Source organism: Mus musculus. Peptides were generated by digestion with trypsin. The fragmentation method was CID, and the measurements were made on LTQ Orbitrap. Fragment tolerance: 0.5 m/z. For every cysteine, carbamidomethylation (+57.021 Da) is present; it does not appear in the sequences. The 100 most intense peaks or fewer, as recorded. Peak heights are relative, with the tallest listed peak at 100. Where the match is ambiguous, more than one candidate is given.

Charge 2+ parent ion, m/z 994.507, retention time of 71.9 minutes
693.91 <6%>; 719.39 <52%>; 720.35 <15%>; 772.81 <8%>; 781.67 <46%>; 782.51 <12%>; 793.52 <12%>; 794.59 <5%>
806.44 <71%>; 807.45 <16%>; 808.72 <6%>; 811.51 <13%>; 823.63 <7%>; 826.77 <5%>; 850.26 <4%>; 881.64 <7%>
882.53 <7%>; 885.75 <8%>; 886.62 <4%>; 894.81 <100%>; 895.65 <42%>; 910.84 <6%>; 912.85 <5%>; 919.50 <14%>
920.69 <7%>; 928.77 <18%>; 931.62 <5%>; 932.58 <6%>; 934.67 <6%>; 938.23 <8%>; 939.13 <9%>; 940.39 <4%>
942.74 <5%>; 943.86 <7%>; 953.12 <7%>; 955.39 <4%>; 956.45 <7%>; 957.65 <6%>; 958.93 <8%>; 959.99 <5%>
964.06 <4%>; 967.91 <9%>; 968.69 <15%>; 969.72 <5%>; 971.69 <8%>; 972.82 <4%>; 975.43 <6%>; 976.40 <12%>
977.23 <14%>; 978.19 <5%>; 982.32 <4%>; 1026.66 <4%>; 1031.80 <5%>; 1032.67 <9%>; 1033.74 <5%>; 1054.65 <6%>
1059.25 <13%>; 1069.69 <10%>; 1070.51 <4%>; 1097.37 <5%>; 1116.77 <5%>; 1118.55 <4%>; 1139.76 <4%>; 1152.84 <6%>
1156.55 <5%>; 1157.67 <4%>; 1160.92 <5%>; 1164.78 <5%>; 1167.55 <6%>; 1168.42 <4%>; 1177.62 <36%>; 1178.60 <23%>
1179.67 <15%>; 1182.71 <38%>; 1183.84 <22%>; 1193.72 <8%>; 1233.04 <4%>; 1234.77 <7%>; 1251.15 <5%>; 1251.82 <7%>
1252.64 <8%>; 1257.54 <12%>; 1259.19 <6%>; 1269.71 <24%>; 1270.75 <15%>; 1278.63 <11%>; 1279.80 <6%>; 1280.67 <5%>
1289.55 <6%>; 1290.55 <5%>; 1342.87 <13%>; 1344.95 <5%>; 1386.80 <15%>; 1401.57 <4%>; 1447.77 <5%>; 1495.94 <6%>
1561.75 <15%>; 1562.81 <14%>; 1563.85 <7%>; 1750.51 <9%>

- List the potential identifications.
  LLVQSSAEQLLSPECWK, 99%

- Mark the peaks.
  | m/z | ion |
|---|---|
| 719.39 | y5 |
| 720.35 | y5 isotope |
| 806.44 | y6 |
| 807.45 | y6 isotope |
| 811.51 | b8-NH3 |
| 919.50 | y7 |
| 920.69 | y7 isotope |
| 1032.67 | y8 |
| 1033.74 | y8 isotope |
| 1069.69 | b10 |
| 1070.51 | b10 isotope |
| 1164.78 | b11-H2O |
| 1182.71 | b11 |
| 1183.84 | b11 isotope |
| 1251.82 | b12-H2O |
| 1252.64 | b12-NH3 |
| 1269.71 | b12 |
| 1270.75 | b12 isotope |
| 1447.77 | y12 |
| 1495.94 | b14 |

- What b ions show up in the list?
  b10, b11, b12 and b14.